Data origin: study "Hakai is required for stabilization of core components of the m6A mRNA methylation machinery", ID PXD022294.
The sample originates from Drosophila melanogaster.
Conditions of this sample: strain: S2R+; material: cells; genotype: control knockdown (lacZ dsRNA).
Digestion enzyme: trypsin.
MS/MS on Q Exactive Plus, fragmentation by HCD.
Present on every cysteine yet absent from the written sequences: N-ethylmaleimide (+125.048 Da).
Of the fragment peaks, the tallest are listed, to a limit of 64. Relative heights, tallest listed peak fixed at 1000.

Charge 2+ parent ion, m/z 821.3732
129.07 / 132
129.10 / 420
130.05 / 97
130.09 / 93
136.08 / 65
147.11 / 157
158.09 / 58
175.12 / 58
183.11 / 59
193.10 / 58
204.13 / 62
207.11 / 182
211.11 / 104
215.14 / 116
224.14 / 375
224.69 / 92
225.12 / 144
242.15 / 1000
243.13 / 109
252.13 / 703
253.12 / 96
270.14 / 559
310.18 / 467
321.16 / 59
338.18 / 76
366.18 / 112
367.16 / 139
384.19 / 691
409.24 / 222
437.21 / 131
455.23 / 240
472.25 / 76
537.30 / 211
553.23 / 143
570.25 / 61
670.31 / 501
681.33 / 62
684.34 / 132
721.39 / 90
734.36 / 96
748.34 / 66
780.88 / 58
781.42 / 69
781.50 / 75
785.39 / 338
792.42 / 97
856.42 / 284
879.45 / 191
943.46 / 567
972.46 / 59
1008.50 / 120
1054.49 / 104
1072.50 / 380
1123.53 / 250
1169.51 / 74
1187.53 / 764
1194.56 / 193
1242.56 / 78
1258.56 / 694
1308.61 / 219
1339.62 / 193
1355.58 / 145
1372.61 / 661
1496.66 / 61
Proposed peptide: (+42.01)-NLNADESATM(+15.99)GAVYK
Reliability: 25%
Ion assignments: 147.11 y1, 310.18 y2, 409.24 y3, 537.30 y5, 684.34 y6, 785.39 y7, 856.42 y8, 943.46 y9, 1072.50 y10, 1187.53 y11, 1258.56 y12, 1372.61 y13, 270.14 b2, 384.19 b3, 455.23 b4, 570.25 b5, 129.10 y1-H2O, 130.09 y1-NH3, 721.39 y7-CH4SO, 792.42 y8-CH4SO, 879.45 y9-CH4SO, 1008.50 y10-CH4SO, 1054.49 y10-H2O, 1123.53 y11-CH4SO, 1169.51 y11-H2O, 1194.56 y12-CH4SO, 1308.61 y13-CH4SO, 1355.58 y13-NH3, 252.13 b2-H2O, 253.12 b2-NH3, 366.18 b3-H2O, 367.16 b3-NH3, 437.21 b4-H2O, 553.23 b5-NH3, 129.07 a1, 242.15 a2, 136.08 Imm-Y